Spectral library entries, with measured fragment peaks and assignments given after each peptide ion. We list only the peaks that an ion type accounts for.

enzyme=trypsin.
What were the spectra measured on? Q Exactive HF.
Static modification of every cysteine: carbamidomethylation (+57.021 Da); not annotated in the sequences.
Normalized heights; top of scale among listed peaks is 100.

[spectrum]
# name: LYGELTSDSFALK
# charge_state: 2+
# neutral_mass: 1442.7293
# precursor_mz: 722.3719
m/e & INTENSITY & Ion \\
136.075 & 100 & Imm-Y \\
249.159 & 82 & a2 \\
1167.588 & 44 & y11 \\
868.439 & 35 & y8 \\
120.081 & 27 & Imm-F \\
129.102 & 26 & y1-H2O \\
981.521 & 24 & y9 \\
277.154 & 23 & b2 \\
147.113 & 21 & y1 \\
350.134 & 17 & int. YGE \\
767.392 & 17 & y7 \\
334.175 & 16 & b3 \\
565.336 & 13 & y5 \\
300.155 & 11 & int. GEL \\
215.138 & 10 & int. LT \\
130.086 & 10 & y1-NH3 \\
221.092 & 10 & int. YG \\
680.360 & 9 & y6 \\
463.218 & 9 & b4 \\
185.128 & 9 & int. AL \\
197.128 & 8 & int. LT-H2O \\
187.072 & 8 & int. GE \\
260.196 & 8 & y2 \\
Certainty: high, 99%

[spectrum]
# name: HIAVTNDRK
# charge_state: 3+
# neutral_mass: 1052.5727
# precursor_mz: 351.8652
m/e & INTENSITY & Ion \\
84.081 & 100 & Imm-K-NH3 \\
110.072 & 89 & Imm-H \\
129.103 & 52 & y1-H2O \\
86.097 & 50 & Imm-L/I \\
74.061 & 50 & y1²⁺ \\
322.188 & 34 & b3 \\
251.151 & 34 & b2 \\
304.177 & 33 & b3-H2O \\
147.113 & 28 & y1 \\
223.155 & 26 & a2 \\
532.283 & 23 & y4 \\
421.256 & 21 & b4 \\
633.329 & 21 & y5 \\
143.118 & 19 & int. AV-CO \\
130.087 & 18 & y1-NH3 \\
515.260 & 9 & y4-NH3 \\
152.111 & 8 & y2²⁺ \\
87.056 & 7 & Imm-N \\
185.129 & 7 & int. IA \\
303.214 & 6 & y2 \\
317.171 & 5 & y5²⁺ \\
171.112 & 5 & int. AV \\
Certainty: high, 99%

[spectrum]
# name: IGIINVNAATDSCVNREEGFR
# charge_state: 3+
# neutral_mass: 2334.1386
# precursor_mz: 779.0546
m/e & INTENSITY & Ion \\
863.382 & 100 & y15²⁺ \\
969.938 & 89 & y17²⁺ \\
627.286 & 47 & y10²⁺ \\
1026.480 & 41 & y18²⁺ \\
912.916 & 35 & y16²⁺ \\
284.196 & 32 & b3 \\
806.360 & 27 & y14²⁺ \\
770.842 & 22 & y13²⁺ \\
1111.536 & 17 & y20²⁺ \\
228.134 & 15 & int. IN \\
961.424 & 14 & y17-NH3²⁺ \\
379.208 & 13 & y3 \\
171.113 & 11 & b2 \\
854.873 & 10 & y15-NH3²⁺ \\
175.119 & 9 & y1 \\
494.296 & 8 & b5-NH3 \\
508.255 & 7 & y4 \\
735.320 & 7 & y12²⁺ \\
1017.961 & 6 & y18-NH3²⁺ \\
Certainty: high, 99%

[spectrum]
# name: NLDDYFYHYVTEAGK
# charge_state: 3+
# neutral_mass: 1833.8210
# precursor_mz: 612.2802
m/e & INTENSITY & Ion \\
136.076 & 100 & Imm-Y \\
200.139 & 84 & a2 \\
129.102 & 36 & y1-H2O \\
904.445 & 33 & y8 \\
183.112 & 31 & int. VT-H2O \\
204.133 & 28 & y2 \\
275.171 & 25 & y3 \\
201.122 & 22 & int. VT \\
130.086 & 22 & y1-NH3 \\
452.727 & 22 & y8²⁺ \\
604.325 & 20 & y6 \\
147.113 & 19 & y1 \\
1067.509 & 17 & y9 \\
505.258 & 12 & y5 \\
228.133 & 12 & b2 \\
211.107 & 10 & b2-NH3 \\
689.324 & 8 & y11²⁺ \\
173.129 & 8 & int. VT-CO \\
394.126 & 8 & int. DDY \\
186.124 & 7 & y2-H2O \\
Certainty: high, 99%

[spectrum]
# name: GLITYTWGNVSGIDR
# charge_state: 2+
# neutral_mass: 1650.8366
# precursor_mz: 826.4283
m/e & INTENSITY & Ion \\
817.414 & 100 & y8 \\
1104.541 & 97 & y10 \\
1003.495 & 77 & y9 \\
136.076 & 50 & Imm-Y \\
175.119 & 49 & y1 \\
1267.610 & 46 & y11 \\
1368.648 & 43 & y12 \\
547.288 & 34 & y5 \\
201.123 & 32 & int. ID-CO \\
215.139 & 29 & int. IT \\
187.144 & 24 & int. IT-CO \\
367.234 & 22 & b4-H2O \\
171.112 & 22 & b2 \\
760.392 & 21 & y7 \\
284.196 & 21 & b3 \\
385.250 & 18 & b4 \\
159.092 & 18 & Imm-W \\
143.118 & 17 & a2 \\
197.129 & 16 & int. IT-H2O \\
229.118 & 16 & int. ID \\
244.129 & 15 & int. VSG \\
646.355 & 13 & y6 \\
Certainty: high, 99%